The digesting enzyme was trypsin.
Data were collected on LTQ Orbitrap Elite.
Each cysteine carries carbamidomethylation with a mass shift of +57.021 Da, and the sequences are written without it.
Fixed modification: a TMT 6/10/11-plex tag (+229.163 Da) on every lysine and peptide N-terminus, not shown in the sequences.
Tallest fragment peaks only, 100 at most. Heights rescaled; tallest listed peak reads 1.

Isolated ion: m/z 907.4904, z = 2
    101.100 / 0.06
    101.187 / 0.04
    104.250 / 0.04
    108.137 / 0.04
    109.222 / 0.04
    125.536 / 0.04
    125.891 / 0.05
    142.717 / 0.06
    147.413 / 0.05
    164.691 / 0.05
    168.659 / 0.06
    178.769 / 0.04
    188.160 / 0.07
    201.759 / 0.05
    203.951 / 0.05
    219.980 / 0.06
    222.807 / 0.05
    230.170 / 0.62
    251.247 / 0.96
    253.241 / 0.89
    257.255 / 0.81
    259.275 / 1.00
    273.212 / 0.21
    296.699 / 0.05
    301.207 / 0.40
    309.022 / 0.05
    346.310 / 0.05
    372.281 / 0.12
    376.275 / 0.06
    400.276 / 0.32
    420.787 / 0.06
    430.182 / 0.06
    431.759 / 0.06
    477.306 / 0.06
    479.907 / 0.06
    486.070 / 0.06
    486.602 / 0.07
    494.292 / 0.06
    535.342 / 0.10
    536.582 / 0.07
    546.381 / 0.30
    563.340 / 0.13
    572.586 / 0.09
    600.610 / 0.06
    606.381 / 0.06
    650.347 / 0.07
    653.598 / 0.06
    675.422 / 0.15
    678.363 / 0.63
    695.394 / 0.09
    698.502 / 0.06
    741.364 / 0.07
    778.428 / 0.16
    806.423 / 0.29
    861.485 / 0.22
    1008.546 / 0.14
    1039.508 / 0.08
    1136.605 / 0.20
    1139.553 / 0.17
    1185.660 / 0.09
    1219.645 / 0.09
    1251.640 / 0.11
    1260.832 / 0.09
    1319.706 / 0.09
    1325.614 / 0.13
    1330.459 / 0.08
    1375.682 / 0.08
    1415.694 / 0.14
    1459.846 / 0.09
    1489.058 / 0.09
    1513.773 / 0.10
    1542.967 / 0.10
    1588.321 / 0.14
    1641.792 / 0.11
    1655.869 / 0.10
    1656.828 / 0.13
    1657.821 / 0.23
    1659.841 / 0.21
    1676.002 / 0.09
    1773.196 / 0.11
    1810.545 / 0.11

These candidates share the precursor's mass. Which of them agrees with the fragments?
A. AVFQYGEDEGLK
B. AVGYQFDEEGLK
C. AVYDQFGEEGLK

Pick C, AVYDQFGEEGLK.

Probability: 99%
Interpreted peaks: 678.363 (b4), 230.170 (cleaved tag), 301.207 (b1), 400.276 (b2), 546.381 (y3), 806.423 (b5), 861.485 (y6), 273.212 (a1), 1136.605 (y8), 1139.553 (b8), 778.428 (a5), 675.422 (y4), 1008.546 (y7), 1325.614 (b10), 563.340 (b3), 372.281 (a2), 1251.640 (y9), 1513.773 (y11), 535.342 (a3), 376.275 (y1)